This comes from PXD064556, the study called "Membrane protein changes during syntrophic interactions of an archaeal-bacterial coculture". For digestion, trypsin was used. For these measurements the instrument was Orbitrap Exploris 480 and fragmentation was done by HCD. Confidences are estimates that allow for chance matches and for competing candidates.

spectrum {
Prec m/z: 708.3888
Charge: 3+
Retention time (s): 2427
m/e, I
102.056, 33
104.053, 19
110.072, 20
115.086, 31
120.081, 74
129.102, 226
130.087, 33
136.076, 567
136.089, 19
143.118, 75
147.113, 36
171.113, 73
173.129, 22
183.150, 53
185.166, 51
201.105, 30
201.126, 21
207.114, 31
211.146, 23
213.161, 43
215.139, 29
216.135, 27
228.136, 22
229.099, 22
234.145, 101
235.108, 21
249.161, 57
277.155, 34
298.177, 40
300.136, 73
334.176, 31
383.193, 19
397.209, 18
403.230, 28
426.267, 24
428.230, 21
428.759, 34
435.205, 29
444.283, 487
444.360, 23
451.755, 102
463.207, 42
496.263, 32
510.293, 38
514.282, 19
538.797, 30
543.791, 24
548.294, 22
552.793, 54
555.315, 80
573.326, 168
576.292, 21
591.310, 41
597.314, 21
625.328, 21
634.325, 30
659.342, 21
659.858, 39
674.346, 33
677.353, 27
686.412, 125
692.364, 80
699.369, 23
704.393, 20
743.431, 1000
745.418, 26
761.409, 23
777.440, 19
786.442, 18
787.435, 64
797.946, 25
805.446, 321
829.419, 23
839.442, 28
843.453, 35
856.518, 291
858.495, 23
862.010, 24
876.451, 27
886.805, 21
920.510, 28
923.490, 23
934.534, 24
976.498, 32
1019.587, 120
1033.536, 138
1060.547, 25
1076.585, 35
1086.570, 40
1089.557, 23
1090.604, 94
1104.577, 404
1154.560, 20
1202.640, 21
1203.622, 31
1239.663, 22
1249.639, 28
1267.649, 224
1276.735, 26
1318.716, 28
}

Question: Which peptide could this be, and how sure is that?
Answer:
  KYGLETLPMAYLGIEPISK (0.99)

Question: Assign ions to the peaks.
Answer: 743.431 y(7) | 136.076 imm. Y | 444.283 y(4) | 1104.577 b(10) | 805.446 b(7) | 856.518 y(8) | 129.102 y(1)-H2O | 1267.649 b(11) | 573.326 y(5) | 1033.536 b(9) | 686.412 y(6) | 1019.587 y(9) | 451.755 b(8)^2 | 234.145 y(2) | 1090.604 y(10) | 692.364 b(6) | 555.315 y(5)-H2O | 143.118 int. GL-CO | 171.113 int. GL | 300.136 int. PMA | 787.435 b(7)-H2O | 249.161 int. YL-CO | 552.793 b(10)^2 | 183.150 int. LP-CO | 591.310 b(5) | 298.177 int. PIS | 1086.570 b(10)-H2O | 659.858 y(12)^2 | 510.293 y(9)^2 | 147.113 y(1) | 1076.585 a(10) | 277.155 int. YL | 428.759 y(8)^2 | 674.346 b(6)-H2O | 102.056 imm. E | 130.087 y(1)-NH3 | 334.176 int. YGL | 207.114 int. AY-CO | 201.105 int. PM-CO | 634.325 b(11)^2 | 215.139 int. TL | 403.230 b(7)^2 | 1318.716 y(12) | 1249.639 b(11)-H2O | 216.135 y(2)-H2O | 426.267 y(4)-H2O | 543.791 b(10)-H2O^2 | 211.146 int. LP | 173.129 int. IS-CO | 229.099 int. PM | 235.108 int. AY | 201.126 int. IS | 625.328 b(11)-H2O^2 | 104.053 imm. M | 397.209 int. GIEP

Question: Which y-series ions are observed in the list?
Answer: y1, y2, y4, y5, y6, y7, y8, y9, y10 and y12.

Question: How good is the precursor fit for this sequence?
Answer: Theoretical m/z = 708.3867, thus error = +2.9 ppm.

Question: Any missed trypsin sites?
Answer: The number of missed sites is 1: after K1.